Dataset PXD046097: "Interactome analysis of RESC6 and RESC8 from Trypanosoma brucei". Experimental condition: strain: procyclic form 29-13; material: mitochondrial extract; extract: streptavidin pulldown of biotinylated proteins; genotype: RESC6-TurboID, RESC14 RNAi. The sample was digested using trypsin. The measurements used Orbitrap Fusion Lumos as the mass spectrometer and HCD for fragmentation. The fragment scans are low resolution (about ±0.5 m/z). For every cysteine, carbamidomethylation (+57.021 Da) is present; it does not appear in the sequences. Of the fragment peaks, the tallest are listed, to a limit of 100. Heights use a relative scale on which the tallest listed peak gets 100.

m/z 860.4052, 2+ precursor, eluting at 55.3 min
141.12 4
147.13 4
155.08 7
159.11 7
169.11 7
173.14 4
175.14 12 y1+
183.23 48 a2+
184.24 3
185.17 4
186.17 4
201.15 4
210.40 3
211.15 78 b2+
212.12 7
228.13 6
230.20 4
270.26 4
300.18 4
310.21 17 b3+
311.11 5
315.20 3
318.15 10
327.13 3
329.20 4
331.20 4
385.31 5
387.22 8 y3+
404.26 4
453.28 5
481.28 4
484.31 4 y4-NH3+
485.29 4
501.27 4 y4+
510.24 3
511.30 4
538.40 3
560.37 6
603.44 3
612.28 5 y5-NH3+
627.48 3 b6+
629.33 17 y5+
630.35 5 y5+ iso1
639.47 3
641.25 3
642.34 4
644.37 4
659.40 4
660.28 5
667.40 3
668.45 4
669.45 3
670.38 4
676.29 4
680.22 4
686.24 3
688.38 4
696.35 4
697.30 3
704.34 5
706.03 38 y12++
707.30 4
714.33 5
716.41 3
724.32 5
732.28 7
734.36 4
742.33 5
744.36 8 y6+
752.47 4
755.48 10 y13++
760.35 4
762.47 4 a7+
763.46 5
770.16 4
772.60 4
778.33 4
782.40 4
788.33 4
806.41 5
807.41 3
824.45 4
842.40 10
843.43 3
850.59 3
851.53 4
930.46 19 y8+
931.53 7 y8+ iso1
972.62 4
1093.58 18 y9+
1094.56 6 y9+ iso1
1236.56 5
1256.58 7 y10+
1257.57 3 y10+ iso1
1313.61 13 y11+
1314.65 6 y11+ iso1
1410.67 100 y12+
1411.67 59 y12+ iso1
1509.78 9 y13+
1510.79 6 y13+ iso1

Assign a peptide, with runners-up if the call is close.
PIVPGYYGEDQNPDR, 0.99

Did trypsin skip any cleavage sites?
Missed cleavages: none.

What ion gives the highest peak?
At m/z 1410.67 the ion is y12+, which denotes the last 12 residues (PGYYGEDQNPDR), charge 1+.

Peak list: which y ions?
y1, y3, y4, y5, y6, y8, y9, y10, y11, y12 and y13.